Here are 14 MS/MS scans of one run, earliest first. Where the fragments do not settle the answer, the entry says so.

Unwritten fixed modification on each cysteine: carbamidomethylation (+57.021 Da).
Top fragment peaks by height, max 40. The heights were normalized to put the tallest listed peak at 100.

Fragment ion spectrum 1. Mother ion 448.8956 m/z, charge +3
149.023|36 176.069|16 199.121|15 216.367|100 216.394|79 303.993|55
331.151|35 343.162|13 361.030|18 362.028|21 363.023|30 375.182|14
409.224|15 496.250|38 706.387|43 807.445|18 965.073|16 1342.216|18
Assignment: NDLGHTPLSYAR as its M+1 isotope (90%)
Protein: Mitochondrial disaggregase (clpb, A0A8M3AT32)
Position in protein: 253-264
Organism: Danio rerio
Peak annotations:
409.224 y3
496.250 y4
706.387 y6
807.445 y7
343.162 b3

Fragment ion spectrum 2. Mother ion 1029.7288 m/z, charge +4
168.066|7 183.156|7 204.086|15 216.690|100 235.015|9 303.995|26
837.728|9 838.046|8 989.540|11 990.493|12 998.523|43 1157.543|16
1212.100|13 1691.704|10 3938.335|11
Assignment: SEDNSLSEGERDEGVSPDNTPGELRDPNQPAPTNPPAPK as its M+2 isotope (60%)
Peak annotations:
989.540 y10
998.523 y19^2
1212.100 y23^2
1691.704 b16

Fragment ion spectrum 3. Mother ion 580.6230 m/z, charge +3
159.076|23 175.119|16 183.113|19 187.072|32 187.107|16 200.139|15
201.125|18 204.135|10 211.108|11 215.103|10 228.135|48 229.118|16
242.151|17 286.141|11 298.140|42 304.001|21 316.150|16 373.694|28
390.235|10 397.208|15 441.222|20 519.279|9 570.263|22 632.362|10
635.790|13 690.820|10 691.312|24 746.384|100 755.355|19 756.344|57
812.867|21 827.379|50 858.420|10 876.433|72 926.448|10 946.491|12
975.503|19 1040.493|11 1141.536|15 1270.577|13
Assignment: INLQETNVAWEHER as its M+1 isotope (99%)
Protein: Nicalin (zgc:109965, Q4V9P4)
Position in protein: 347-360
Organism: Danio rerio
Peak annotations:
175.119 y1
441.222 y3
570.263 y4
756.344 y5
827.379 y6
926.448 y7
1040.493 y8
1141.536 y9
1270.577 y10
635.790 y10^2
228.135 b2
690.820 y11-18^2
691.312 y11-17^2
211.108 b2-17
200.139 a2

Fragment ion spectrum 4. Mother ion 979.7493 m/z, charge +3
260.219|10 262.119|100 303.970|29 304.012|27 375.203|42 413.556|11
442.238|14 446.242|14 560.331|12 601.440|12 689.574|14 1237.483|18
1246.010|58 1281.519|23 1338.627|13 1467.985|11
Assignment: FNIAPDMDSSSTNSNEYTNYQDHASK as its M+1 isotope (60%)
Peak annotations:
442.238 y4
1246.010 y22^2
1281.519 y23^2
262.119 b2
375.203 b3
446.242 b4
1237.483 y22-17^2

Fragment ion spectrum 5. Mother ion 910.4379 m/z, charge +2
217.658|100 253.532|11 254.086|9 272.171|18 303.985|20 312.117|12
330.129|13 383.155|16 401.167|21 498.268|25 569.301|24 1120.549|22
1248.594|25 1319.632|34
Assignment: EEAAVAQEQFFAPEPR as its M+1 isotope (99%)
Protein: N-terminal EF-hand calcium-binding protein 2 (necab2, A3KQL1)
Position in protein: 83-98
Organism: Danio rerio
Peak annotations:
272.171 y2
498.268 y4
569.301 y5
1120.549 y9
1248.594 y10
1319.632 y11
330.129 b3
401.167 b4
312.117 b3-18
383.155 b4-18

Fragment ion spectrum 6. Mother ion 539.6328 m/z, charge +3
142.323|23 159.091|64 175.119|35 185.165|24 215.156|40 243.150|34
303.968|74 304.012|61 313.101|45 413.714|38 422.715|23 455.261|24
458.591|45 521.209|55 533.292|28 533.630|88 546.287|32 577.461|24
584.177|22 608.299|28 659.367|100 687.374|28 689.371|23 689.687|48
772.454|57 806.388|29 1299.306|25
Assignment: ELHEVVHLLELER as its M+1 isotope (99%)
Protein: Rab GTPase-binding effector protein 1 isoform 1 (rabep1, A0AB13A9T3)
Position in protein: 256-268
Organism: Danio rerio
Peak annotations:
175.119 y1
546.287 y4
659.367 y5
772.454 y6
455.261 y7^2
687.374 y11^2
608.299 b5
422.715 b7^2
689.371 b6-18
413.714 b7-18^2
533.292 prec-18^3
533.630 prec-17^3

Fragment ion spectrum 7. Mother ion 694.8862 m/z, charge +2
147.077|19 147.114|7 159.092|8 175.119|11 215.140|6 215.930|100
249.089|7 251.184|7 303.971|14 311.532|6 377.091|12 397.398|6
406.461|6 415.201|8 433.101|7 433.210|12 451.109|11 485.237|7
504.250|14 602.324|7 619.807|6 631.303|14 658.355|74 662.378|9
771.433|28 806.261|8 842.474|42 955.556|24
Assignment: LATM[Oxidation]LALPSDLAR as its M+1 isotope (99%)
Protein: Pyruvate dehydrogenase [acetyl-transferring]-phosphatase 2, mitochondrial isoform X1 (pdp2, A0AC58HUK6)
Position in protein: 493-505
Organism: Danio rerio
Peak annotations:
175.119 y1
658.355 y6
771.433 y7
842.474 y8
955.556 y9
602.324 y11^2
433.210 b4
415.201 b4-18
249.089 int TM[Oxidation]

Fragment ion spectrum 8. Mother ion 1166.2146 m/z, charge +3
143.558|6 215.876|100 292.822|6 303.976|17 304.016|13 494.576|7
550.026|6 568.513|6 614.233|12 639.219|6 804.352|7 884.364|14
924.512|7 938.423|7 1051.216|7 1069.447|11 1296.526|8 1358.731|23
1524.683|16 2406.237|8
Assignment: LERPSELVFSTVPEEEEPEAETISAM[Oxidation]DTESK as its M+1 isotope (60%)
Peak annotations:
884.364 y8
1069.447 y19^2
924.512 b8
1358.731 b12
614.233 int PEEEE

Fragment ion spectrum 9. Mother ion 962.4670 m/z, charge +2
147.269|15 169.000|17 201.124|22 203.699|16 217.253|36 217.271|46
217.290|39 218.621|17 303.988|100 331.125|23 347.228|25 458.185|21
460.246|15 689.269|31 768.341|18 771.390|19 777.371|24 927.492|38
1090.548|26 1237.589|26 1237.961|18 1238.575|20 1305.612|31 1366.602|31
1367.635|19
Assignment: ISQDLEM[Oxidation]YGVNYFSIK as its M+1 isotope (90%)
Protein: Moesin b (msnb, E7F638)
Position in protein: 192-207
Organism: Danio rerio
Peak annotations:
347.228 y3
927.492 y8
1090.548 y9
1237.589 y10
201.124 b2
331.125 int SQD

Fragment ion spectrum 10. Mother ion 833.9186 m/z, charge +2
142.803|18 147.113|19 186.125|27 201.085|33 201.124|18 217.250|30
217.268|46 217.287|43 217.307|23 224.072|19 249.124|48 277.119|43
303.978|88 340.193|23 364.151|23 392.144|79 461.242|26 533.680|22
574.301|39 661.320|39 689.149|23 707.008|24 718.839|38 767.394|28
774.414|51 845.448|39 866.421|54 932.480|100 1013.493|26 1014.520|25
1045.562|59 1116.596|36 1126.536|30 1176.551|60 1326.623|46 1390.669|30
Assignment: AEYWALSALSGENVR as its M+1 isotope (99%)
Protein: Ras-related protein Rab-34 (rab34a, Q5XJS4)
Position in protein: 193-207
Organism: Danio rerio
Peak annotations:
574.301 y5
661.320 y6
774.414 y7
845.448 y8
932.480 y9
1045.562 y10
1116.596 y11
201.085 b2
364.151 b3

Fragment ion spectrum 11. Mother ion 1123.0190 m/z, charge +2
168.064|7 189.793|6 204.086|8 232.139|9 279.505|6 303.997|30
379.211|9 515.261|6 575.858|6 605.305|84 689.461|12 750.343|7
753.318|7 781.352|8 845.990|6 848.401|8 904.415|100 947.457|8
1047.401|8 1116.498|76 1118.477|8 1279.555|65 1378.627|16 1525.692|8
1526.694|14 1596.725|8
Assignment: AIGFGSDAFVYPDPSDPEFGR as its M+1 isotope (90%)
Protein: Cyclic nucleotide-gated channel alpha-1 (cnga1b, A0ACD6B5U3)
Position in protein: 280-300
Organism: Danio rerio
Peak annotations:
232.139 y2
379.211 y3
605.305 y5
904.415 y8
1116.498 y10
1279.555 y11
1378.627 y12
1525.692 y13
1596.725 y14
515.261 b6-18
848.401 b9-18
947.457 b10-18
1526.694 y13 M+1

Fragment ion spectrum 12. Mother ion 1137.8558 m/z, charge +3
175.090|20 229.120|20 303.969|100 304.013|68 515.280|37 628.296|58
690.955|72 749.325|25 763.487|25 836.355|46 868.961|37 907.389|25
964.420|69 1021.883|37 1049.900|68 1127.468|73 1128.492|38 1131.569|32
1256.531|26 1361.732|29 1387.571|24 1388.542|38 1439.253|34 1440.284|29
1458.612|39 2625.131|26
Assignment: MLGAHILGSGAGEM[Oxidation]INEAALAMEYGASCEDVAR as its M+1 isotope (65%) / M[Oxidation]LGAHILGSGAGEMINEAALAMEYGASCEDVAR as its M+1 isotope (25%)
These differ only in where the modification sits.
Protein: Dihydrolipoyl dehydrogenase (dldh, Q803L1)
Position in protein: 448-480
Organism: Danio rerio
Peak annotations, taking the likeliest candidate:
749.325 y6
836.355 y7
907.389 y8
964.420 y9
1127.468 y10
1256.531 y11
1387.571 y12
1458.612 y13

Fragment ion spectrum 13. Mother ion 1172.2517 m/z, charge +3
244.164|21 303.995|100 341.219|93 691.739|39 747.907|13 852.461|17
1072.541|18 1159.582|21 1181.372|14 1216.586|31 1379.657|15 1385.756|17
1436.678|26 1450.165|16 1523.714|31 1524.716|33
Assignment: AYLGPGSTSPVELITNSTSISGYGSGYQTNPAPPK as its M+3 isotope (90%)
Protein: Transporter (slc6a17, X1WEE1)
Position in protein: 693-727
Organism: Danio rerio
Peak annotations:
244.164 y2
341.219 y3
852.461 y8
1072.541 y10
1216.586 y12
1379.657 y13
1436.678 y14
1523.714 y15
1159.582 b12
1385.756 b14
1524.716 y15 M+1

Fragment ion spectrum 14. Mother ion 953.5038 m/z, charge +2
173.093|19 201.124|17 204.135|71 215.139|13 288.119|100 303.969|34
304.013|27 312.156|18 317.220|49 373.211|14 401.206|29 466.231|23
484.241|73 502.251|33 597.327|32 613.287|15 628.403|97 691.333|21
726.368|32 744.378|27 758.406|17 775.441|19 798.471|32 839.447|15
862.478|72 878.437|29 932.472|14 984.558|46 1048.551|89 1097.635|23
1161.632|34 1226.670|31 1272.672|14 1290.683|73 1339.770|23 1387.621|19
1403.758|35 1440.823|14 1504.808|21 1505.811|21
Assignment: TADLTIELWSM[Oxidation]PTLLGK as its M+1 isotope (99%)
Protein: Retinol-binding protein 3 isoform X1 (rbp3, A0AC58GUV7)
Position in protein: 200-216
Organism: Danio rerio
Peak annotations:
204.135 y2
317.220 y3
628.403 y6
775.441 y7
862.478 y8
1048.551 y9
1161.632 y10
1290.683 y11
1403.758 y12
1504.808 y13
173.093 b2
288.119 b3
401.206 b4
502.251 b5
744.378 b7
758.406 y7-17
798.471 y8-64
984.558 y9-64
1097.635 y10-64
1272.672 y11-18
1339.770 y12-64
484.241 b5-18
597.327 b6-18
726.368 b7-18
839.447 b8-18
373.211 a4
215.139 int LT
1505.811 y13 M+1

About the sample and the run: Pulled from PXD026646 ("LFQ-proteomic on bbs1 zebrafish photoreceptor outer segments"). Species: Danio rerio. Outer segments isolated from dissected retinae, sucrose gradient enrichment, iST kit digestion (trypsin), iRT spike-in; nanoLC C18 (M-Class) on Q Exactive HF-X, DDA top20 HCD, label-free quantification. The sample: material: photoreceptor outer segments (retina); genotype: bbs1 knockout; time: adult, 5 months; extract: sucrose gradient enriched outer segments. Proteolysis: trypsin. Tandem mass spectra were obtained by HCD.